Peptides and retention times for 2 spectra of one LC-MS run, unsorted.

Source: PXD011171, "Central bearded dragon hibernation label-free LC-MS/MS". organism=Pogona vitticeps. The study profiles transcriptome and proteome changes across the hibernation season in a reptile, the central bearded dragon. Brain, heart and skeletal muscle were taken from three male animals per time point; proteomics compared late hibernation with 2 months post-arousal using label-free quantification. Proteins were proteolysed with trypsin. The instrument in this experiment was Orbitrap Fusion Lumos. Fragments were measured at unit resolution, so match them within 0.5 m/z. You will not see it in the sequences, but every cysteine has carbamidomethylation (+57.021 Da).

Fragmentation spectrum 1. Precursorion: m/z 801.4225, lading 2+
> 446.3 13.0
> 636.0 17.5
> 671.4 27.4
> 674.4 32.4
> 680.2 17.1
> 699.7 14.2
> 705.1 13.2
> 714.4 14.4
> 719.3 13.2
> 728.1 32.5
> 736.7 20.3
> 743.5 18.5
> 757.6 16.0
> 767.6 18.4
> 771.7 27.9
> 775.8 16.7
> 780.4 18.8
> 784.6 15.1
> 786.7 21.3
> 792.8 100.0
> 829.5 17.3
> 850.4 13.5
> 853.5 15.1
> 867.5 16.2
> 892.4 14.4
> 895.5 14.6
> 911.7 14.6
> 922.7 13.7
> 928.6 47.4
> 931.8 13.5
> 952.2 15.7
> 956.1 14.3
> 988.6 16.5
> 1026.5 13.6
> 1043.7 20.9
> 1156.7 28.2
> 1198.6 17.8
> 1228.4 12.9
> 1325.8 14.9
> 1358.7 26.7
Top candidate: SRSDIDVNAAAGAKAR
Confidence: 99%
Explained peaks: y9 (829.5), y10 (928.6), y11 (1043.7), y12 (1156.7), y14 (1358.7), y14²⁺ (680.2), b4 (446.3), b6 (674.4), b15²⁺ (714.4), precursor-H2O²⁺ (792.8)
Eluted at 34.2 min

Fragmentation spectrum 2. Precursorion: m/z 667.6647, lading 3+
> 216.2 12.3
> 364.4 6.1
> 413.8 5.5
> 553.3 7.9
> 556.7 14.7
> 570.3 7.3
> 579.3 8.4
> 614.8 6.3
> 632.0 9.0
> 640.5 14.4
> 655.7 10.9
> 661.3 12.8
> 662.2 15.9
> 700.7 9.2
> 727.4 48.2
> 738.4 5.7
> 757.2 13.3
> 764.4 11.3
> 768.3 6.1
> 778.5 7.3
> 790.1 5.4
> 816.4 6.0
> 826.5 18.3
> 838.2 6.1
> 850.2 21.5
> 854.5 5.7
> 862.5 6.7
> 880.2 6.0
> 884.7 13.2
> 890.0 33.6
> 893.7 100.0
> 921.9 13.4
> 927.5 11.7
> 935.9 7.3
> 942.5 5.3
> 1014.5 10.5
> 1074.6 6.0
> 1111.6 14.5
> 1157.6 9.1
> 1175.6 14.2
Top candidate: SQSWSRSAPSTVSSSYKR
Confidence: 99%
Explained peaks: y4 (553.3), y5 (640.5), y6 (727.4), y6²⁺ (364.4), y7 (826.5), y7²⁺ (413.8), y8 (927.5), y9 (1014.5), y10 (1111.6), y10²⁺ (556.7), y14²⁺ (757.2), y16²⁺ (893.7), b2 (216.2), b10 (1074.6), b11 (1175.6), b15²⁺ (768.3), y16-H2O²⁺ (884.7), b11-H2O (1157.6), b11-H2O²⁺ (579.3), a8 (862.5), y15²⁺ or b16²⁺ (850.2)
Eluted at 38.2 min